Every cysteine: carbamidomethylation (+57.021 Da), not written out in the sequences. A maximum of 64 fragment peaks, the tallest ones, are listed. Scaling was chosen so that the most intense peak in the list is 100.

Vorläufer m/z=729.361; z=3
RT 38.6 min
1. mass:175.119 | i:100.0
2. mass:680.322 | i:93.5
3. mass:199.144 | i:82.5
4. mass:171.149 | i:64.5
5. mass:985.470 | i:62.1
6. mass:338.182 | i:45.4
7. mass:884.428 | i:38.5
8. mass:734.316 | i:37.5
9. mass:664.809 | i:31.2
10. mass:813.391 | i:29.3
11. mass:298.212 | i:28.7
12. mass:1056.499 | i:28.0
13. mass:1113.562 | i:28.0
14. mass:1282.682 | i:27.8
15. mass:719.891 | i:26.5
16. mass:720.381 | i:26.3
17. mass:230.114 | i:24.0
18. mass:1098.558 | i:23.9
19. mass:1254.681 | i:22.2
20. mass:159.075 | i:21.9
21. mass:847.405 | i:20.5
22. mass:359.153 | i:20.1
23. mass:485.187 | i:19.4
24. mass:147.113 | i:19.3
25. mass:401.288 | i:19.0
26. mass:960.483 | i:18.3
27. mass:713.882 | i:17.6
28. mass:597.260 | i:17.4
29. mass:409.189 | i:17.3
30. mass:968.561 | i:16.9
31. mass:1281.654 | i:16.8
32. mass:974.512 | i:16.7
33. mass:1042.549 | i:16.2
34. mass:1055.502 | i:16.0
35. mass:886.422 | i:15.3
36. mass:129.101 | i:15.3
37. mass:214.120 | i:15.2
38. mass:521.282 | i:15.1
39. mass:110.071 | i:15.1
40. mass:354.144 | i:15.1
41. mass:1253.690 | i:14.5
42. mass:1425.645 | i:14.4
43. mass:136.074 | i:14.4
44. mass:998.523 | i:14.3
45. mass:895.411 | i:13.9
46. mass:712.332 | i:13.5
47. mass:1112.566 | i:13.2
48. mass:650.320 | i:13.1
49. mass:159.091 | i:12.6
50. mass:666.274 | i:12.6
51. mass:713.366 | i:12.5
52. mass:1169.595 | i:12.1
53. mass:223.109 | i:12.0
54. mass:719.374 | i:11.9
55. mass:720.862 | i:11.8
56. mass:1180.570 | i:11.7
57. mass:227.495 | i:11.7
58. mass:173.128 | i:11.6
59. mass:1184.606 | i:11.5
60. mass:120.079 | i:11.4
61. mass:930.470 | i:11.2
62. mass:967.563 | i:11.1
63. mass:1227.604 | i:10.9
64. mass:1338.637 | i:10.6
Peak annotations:
y1+ +R 175.119
y2+ +Y 338.182
y5+ +GSD 597.260
y6+ +H 734.316
y7+ +I 847.405
y8+ +L 960.483
y10+ +GY 1180.570
y12+ +GT 1338.637
y16++ 895.411
b2+ +VV 199.144
b3+ +V 298.212
y6-NH3++ 359.153
y18-H2O++ 985.470
a2+ 171.149
immonium H 110.071
immonium Y 136.074
Leading candidate: VVVVSYNSGTGYLIHGSDYR
P(correct): 90%
Mods: none
Molecular formula: C98H148N26O31
Calculated mass: 2185.0804 Da
Explained intensity: 38%
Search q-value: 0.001
Source protein: Collagen alpha-5(VI) chain (COL6A5, A0A3Q1LXW3)
Species: Bos taurus
Order taken from the database: S5-S8, G9-T10, G11-Y12, G16-D18

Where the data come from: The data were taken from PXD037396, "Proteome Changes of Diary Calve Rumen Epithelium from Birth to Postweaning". The sample is from Bos taurus. The study follows how the rumen epithelium of dairy calves changes in protein make-up from birth to after weaning. Male Holstein calves were sampled at day 0, 30, 60 and 90 of age, five per age. Their rumen epithelium was profiled by label-free shotgun proteomics. Conditions of this sample: strain: Holstein; material: rumen epithelium. Protein digestion was performed with trypsin. Acquired on Q Exactive HF with HCD.